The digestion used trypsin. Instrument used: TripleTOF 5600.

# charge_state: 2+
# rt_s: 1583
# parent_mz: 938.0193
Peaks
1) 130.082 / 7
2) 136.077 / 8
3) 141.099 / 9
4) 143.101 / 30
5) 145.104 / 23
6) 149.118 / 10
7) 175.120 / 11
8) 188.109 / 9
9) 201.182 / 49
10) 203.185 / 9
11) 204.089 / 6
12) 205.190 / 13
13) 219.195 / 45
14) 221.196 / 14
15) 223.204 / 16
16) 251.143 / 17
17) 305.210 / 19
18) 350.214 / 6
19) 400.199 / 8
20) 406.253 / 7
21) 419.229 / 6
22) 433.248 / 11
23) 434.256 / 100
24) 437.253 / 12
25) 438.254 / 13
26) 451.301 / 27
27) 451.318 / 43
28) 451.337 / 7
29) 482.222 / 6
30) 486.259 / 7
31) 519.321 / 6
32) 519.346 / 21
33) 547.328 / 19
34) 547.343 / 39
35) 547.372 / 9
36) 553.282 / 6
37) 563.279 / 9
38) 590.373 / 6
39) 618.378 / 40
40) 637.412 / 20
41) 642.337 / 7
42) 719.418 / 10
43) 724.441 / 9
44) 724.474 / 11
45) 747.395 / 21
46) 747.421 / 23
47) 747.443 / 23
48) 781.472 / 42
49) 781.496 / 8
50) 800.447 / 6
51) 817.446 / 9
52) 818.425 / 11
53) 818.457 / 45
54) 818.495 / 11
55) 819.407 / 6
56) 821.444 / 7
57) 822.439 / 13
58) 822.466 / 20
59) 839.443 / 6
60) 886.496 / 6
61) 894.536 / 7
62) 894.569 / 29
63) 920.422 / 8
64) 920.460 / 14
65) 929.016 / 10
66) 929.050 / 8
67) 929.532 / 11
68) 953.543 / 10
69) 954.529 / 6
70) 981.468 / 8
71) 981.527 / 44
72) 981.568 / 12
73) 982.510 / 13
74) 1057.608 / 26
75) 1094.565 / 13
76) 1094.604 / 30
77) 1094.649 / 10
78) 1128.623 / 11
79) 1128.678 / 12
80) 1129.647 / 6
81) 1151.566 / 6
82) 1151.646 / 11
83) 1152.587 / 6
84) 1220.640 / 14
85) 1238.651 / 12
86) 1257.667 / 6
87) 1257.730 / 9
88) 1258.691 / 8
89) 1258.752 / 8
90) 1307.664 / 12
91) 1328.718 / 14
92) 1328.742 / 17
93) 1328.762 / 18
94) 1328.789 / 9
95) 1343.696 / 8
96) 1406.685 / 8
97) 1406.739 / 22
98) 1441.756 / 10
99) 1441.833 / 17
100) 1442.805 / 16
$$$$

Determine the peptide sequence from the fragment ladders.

For precursor m/z 938.0193 and charge 2+: neutral mass 1874.024 Da.

y series read C-terminus first; origin at water plus a proton (19.018):
y1 451.318: +432.300 = K(+304.21)
y? 637.412: +186.094 = a gap, perhaps W, or S + V
y? 724.441: +87.029 = S
y? 781.472: +57.031 = G
y? 894.569: +113.097 = L/I
y? 1128.678: +234.109 = a gap, perhaps A + Y, or F + S, or H + P
y? 1328.742: +200.064 = a gap, perhaps A + E, or C + P
y? 1441.833: +113.091 = L/I
End of the y ladder to MH+: 433.20 = E with the terminal +304.21

b-ion series, N-terminus onward, starting at 1.007 (a proton):
b1 434.256: +433.249 = E with the terminal +304.21
b2 547.343: +113.087 = L/I
b3 618.378: +71.035 = A
b4 747.421: +129.043 = E
b5 818.457: +71.036 = A
b6 981.527: +163.070 = Y
b7 1094.604: +113.077 = L/I
b9 1238.651: +144.047 = a gap, perhaps G + S
Last b ion to MH+ minus water: 618.37 = a gap, perhaps K(+304.21) + W

Result: (itraq8)-ELAEAYLGS<186.094>K(itraq8), incomplete where a mass is shown. Mass does not tell L from I, so L stands for either.

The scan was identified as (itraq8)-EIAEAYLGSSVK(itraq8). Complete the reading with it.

SV weighs 186.100, for the gap of 186.094.
Whole peptide: calculated 1874.061 Da, measured 1874.024.

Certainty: 99%
Peak assignments: 451.32 y1 | 637.41 y3 | 724.44 y4 | 781.47 y5 | 894.57 y6 | 1057.61 y7 | 1128.68 y8 | 1328.74 y10 | 1441.83 y11 | 434.26 b1 | 547.34 b2 | 618.38 b3 | 747.42 b4 | 818.46 b5 | 981.53 b6 | 1094.60 b7 | 1151.65 b8 | 1238.65 b9 | 800.45 b5-H2O | 1220.64 b9-H2O | 1307.66 b10-H2O | 1406.74 b11-H2O | 406.25 a1 | 519.35 a2 | 590.37 a3 | 929.02 p-H2O^2 | 929.53 p-NH3^2 | 136.08 Y immonium